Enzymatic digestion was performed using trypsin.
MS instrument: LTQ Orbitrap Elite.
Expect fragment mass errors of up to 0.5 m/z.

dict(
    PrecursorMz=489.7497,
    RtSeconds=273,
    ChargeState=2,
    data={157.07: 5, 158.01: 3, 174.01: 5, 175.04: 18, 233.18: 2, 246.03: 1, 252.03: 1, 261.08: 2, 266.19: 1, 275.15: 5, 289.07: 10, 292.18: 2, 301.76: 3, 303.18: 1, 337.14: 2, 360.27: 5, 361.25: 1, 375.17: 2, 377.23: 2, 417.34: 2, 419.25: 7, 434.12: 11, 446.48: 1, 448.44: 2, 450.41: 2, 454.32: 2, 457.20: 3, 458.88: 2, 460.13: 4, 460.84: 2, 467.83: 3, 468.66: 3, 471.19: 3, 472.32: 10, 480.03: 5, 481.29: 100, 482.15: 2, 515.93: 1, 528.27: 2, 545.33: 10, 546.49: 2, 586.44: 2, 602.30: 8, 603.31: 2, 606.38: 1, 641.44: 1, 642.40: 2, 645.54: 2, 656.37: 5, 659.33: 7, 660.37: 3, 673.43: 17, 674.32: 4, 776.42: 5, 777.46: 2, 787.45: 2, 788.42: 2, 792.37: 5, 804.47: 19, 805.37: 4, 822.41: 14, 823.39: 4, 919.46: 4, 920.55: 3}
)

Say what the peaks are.
b7 at 804.47, y1 at 175.04, b6 at 673.43, y7 at 822.41, b3 at 434.12, y5 at 545.33, y2-NH3 at 289.07, b5 at 602.30, y6 at 659.33, a7 at 776.42, y1-H2O at 157.07, b6-NH3 at 656.37, y3-NH3 at 360.27, b6 isotope at 674.32, y7 isotope at 823.39, y6 isotope at 660.37, b3-NH3 at 417.34, y5 isotope at 546.49, b7-NH3 at 787.45, b5 isotope at 603.31, y3-NH3 isotope at 361.25

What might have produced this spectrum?
RYNPAAMR - 99%

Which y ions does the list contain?
y1, y5, y6 and y7.